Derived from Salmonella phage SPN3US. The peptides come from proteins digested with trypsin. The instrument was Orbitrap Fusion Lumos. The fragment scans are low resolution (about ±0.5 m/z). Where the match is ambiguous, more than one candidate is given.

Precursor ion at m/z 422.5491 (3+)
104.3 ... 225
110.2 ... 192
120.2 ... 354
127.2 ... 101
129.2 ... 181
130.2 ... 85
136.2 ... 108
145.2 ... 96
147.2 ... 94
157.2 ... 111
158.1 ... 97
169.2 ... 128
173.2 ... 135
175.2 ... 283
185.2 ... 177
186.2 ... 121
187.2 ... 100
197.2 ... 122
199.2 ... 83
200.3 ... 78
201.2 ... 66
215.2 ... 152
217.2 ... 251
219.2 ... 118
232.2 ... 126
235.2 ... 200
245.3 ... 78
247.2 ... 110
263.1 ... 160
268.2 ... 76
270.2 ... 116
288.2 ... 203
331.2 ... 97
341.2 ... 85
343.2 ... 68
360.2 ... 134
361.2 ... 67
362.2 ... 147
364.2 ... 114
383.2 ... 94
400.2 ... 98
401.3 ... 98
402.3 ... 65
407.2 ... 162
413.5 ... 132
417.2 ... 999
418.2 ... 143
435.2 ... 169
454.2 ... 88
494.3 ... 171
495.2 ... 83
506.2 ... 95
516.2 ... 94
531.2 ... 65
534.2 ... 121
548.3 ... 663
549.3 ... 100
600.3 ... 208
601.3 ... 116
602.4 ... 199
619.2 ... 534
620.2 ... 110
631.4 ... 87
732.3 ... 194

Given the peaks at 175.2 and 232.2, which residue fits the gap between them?
The step is 57.0; glycine (G) has residue mass 57.0 and matches it.

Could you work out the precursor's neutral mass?
The calculation (m/z − 1.00728) × 3 returns 1264.625 Da.

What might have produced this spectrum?
ATDFVLAMGQGR
Confidence: 0.99

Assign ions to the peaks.
mz,ion
175.2,y1
232.2,y2
360.2,y3
417.2,y4
548.3,y5
619.2,y6
732.3,y7
173.2,b2
288.2,b3
435.2,b4
534.2,b5
343.2,y3-17
531.2,y5-17
270.2,b3-18
516.2,b5-18
104.3,imm(M)
120.2,imm(F)
418.2,y4 M+1
549.3,y5 M+1
620.2,y6 M+1